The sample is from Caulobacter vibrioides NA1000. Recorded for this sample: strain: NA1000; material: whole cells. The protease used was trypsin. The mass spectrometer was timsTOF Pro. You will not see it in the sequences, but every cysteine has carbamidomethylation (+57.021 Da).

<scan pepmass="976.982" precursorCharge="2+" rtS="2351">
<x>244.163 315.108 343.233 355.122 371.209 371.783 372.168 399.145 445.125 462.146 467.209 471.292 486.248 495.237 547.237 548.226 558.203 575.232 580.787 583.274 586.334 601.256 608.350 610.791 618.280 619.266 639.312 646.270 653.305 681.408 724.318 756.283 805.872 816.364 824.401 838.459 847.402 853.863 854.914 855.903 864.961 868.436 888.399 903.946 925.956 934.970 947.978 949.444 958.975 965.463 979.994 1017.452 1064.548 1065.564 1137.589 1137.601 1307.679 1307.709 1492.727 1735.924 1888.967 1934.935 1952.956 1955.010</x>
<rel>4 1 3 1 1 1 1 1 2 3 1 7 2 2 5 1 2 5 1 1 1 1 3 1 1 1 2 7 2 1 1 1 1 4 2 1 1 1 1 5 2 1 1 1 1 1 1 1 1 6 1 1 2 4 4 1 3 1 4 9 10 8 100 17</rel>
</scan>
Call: CGPM(ox)LAGLAESLEHGAVPK (99%)
Mods: oxidation on M4
Formula: C83H137N23O27S2
Matched intensity: 59%
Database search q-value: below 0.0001
Protein match: Fumarylacetoacetase superfamily protein (CCNA_02614, A0A0H3CB03)
Location: 44-62
Protein's organism: Caulobacter vibrioides
Precursor neutral mass: 1951.949 Da
Order not shown by the fragments: C1-G2, G7-L8, A9-E13, G15-A16
Peaks accounted for:
y2	244.163
b3	315.108
y3	343.233
b4	462.146
y5	471.292
a5	547.237
b5	575.232
y6	608.350
b6	646.270
b16^2	805.872
b8	816.364
b18^2	903.946
y11	1137.589
y13	1307.709
y17	1735.924
precursor	1952.956